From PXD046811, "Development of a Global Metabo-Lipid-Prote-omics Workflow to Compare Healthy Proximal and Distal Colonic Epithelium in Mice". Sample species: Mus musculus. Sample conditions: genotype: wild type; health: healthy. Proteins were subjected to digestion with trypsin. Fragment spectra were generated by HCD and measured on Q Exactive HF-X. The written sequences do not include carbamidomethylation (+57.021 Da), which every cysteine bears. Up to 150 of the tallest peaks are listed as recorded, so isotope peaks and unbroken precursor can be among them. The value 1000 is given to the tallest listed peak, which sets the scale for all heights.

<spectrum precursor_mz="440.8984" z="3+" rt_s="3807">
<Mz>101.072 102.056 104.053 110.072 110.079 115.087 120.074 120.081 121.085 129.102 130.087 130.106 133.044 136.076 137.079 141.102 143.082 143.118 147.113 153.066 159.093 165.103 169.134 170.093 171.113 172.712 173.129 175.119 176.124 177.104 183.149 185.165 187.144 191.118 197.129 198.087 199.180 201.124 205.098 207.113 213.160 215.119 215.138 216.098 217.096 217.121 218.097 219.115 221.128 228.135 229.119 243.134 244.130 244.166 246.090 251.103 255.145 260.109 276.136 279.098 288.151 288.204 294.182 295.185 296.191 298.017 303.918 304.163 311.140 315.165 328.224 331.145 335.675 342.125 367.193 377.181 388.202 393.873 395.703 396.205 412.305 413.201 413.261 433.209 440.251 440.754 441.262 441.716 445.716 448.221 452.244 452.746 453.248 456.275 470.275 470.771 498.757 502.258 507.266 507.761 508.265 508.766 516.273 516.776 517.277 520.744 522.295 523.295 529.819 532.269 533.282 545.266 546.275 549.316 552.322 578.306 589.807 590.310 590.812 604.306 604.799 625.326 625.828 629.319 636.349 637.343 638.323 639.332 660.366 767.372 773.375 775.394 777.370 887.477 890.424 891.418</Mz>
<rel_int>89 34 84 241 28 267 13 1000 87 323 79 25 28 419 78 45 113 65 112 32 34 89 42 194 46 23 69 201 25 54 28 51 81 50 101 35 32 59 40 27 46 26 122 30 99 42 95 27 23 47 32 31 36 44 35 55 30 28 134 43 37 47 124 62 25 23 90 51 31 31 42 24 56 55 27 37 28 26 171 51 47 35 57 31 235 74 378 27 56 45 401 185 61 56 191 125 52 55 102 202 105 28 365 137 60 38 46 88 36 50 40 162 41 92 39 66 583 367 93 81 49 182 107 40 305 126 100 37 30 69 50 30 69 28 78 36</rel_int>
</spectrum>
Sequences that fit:
1. IGFLN(+0.98)DKVEER - confident, 99%
Molecular formula: C58H93N15O20
Calculated mass: 1319.6721 Da
Explained intensity: 16%
Bonds covered: 10 of 10
Taxon: Mus musculus
Annotated peaks:
175.119,y1
304.163,y2
433.209,y3
532.269,y4
660.366,y5
775.394,y6
388.202,y6 2+
890.424,y7
445.716,y7 2+
502.258,y8 2+
604.306,y10 2+
171.113,b2
413.261,b4-H2O
143.118,a2
102.056,imm. E
120.081,imm. F
121.085,imm. F 13C
176.124,y1 13C